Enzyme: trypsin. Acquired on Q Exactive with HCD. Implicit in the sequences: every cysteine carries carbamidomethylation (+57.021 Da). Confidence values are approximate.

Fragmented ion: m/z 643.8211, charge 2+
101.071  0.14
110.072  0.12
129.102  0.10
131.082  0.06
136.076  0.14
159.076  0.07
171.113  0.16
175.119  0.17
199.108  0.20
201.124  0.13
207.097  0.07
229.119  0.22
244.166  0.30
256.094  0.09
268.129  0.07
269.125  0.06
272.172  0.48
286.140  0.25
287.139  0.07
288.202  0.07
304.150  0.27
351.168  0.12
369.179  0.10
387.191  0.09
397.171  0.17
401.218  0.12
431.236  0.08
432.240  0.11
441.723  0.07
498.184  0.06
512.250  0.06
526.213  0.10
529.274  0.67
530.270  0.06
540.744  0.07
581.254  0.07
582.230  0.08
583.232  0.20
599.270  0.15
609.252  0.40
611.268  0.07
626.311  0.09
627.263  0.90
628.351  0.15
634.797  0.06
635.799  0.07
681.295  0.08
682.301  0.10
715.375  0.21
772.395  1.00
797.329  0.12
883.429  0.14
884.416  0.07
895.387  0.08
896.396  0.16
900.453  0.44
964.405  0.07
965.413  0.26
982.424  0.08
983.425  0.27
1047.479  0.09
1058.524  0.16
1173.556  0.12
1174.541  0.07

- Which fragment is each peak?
  175.119 is y1+ +R; 272.172 is y2+ +P; 401.218 is y3+ +E; 529.274 is y4+ +Q; 715.375 is y6+ +SV; 772.395 is y7+ +G; 900.453 is y8+ +Q; 1058.524 is y10+ +GT; 1173.556 is y11+ +D; 229.119 is b2+ +LD; 286.140 is b3+ +G; 387.191 is b4+ +T; 512.250 is y4-NH3+; 883.429 is y8-NH3+; 441.723 is y8-H2O++; 268.129 is b3-H2O+; 369.179 is b4-H2O+; 201.124 is a2+; 131.082 is int GT-CO; 159.076 is int GT; 101.071 is imm(Q)

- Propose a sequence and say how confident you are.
  LDGTQGSVQEPR - very strong

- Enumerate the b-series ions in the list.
  b2, b3 and b4.